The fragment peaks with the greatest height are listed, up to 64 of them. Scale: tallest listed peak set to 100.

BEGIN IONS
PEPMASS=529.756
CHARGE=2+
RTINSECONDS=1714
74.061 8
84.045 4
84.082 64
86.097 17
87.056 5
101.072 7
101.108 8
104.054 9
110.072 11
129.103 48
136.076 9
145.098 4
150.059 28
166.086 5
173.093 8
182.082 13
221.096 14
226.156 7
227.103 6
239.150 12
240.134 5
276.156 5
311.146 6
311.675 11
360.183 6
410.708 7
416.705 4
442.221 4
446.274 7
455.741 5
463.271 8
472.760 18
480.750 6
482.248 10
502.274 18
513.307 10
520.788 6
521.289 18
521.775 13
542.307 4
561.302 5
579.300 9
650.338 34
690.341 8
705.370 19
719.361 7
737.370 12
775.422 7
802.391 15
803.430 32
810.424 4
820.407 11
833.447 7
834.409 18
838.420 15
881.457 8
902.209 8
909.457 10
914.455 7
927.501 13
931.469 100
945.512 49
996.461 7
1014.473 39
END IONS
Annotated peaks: b6 at 650.338, y1 at 150.059, b8 at 838.420, y2 at 221.096, b7 at 737.370, b8-H2O at 820.407, b4 at 482.248, b9 at 909.457, b5 at 579.300, M immonium at 104.054, T immonium at 74.061, a9 at 881.457, b8-H2O++ at 410.708, b7-H2O at 719.361, b7-H2O++ at 360.183, a1 at 87.056, a8 at 810.424
Best hit: NPRNPASTAM
Probability correct: 99%
Calculated monoisotopic mass: 1057.4975 Da; Matched intensity: 22%; Bonds covered: 6 of 9; Protein match: Protein patched homolog 1 (PTCH1, Q13635); Position in protein: 1348-1357; Organism: Homo sapiens; Neutral mass: 1057.497 Da; Residues the ladder does not order: N1-N4

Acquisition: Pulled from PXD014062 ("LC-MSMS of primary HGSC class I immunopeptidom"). Taxon: Homo sapiens. Recorded for this sample: material: ovarian tumor tissue; clinical group: high-grade serous ovarian carcinoma; extract: MHC class I immunoprecipitated peptides (W6/32). Undigested sample; no protease applied. Instrument | Q Exactive HF.